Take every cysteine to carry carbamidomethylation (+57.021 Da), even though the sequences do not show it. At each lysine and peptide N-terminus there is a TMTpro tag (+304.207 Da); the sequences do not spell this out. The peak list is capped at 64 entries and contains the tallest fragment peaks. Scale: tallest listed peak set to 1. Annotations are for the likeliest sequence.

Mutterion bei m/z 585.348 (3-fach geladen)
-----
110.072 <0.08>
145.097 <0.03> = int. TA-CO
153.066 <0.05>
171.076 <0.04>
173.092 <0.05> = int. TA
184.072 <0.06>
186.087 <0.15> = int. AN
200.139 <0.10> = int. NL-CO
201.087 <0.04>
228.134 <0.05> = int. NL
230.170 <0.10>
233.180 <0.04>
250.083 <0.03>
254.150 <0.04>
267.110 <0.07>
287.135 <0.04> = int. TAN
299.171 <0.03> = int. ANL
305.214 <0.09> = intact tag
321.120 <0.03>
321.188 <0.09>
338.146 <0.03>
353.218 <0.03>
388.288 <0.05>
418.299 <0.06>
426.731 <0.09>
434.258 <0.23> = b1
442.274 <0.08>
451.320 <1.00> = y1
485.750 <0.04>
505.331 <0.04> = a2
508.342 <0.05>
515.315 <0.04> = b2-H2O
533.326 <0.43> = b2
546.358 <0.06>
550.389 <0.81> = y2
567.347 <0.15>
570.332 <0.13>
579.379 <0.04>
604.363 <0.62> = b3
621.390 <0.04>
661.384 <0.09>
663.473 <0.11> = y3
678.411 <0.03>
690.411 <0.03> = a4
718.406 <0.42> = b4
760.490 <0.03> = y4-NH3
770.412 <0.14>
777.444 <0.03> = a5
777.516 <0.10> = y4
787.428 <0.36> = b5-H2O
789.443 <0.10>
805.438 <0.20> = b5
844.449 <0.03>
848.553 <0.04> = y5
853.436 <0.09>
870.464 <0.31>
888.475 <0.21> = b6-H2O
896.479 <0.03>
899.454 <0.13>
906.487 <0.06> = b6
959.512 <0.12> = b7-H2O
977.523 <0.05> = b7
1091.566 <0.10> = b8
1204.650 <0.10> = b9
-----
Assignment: EVANSTANLVK (99%)
Chemical formula: C64[13C]14H134N16[15N]4O24; Bond coverage: 10 of 10; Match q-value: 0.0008; Observed mass: 1753.022 Da; Residues whose order the peaks leave open: none

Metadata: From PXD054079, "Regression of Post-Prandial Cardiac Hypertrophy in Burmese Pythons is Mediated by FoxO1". The sample originates from Python bivittatus. Experimental condition: material: heart ventricle tissue; mixed: pooled feeding timepoints (TMT multiplex). Proteolysis: trypsin. Instrument = Q Exactive HF-X. Fragment m/z values are singly charged equivalents where a charge could be assigned, and as recorded otherwise.